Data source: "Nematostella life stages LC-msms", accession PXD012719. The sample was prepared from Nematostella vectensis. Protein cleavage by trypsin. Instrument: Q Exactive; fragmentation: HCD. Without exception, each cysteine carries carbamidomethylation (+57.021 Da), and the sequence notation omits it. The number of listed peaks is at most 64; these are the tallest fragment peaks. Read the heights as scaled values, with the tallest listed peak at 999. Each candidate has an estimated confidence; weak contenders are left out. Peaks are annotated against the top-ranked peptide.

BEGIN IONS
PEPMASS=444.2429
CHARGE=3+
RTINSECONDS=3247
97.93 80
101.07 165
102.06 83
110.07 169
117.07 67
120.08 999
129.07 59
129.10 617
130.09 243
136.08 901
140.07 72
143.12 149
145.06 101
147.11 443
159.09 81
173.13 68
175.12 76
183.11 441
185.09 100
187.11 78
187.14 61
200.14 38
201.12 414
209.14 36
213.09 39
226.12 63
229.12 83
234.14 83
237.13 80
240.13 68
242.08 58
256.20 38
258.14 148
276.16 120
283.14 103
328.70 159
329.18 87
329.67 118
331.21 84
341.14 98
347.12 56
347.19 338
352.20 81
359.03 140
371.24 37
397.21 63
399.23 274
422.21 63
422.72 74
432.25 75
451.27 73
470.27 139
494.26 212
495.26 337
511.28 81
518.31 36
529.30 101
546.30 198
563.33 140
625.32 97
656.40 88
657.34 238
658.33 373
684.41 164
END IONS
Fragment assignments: 120.08 immonium F; 129.10 y1-H2O; 147.11 y1; 201.12 y2-NH3; 399.23 b3; 130.09 y1-NH3; 657.34 b5-NH3; 546.30 b4; 101.07 immonium Q; 341.14 PQD internal; 329.18 y6++; 102.06 immonium E; 432.25 y4; 200.14 y2-H2O; 371.24 a3
Suggested sequence: REIFQPQDVAK
Confidence: fairly high
Chemical formula: C59H95N17O18; Precursor mass error: +2.1 ppm; Matched intensity: 38%; Cleavages seen: 5 of 10; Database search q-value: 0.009; Precursor neutral mass: 1329.707 Da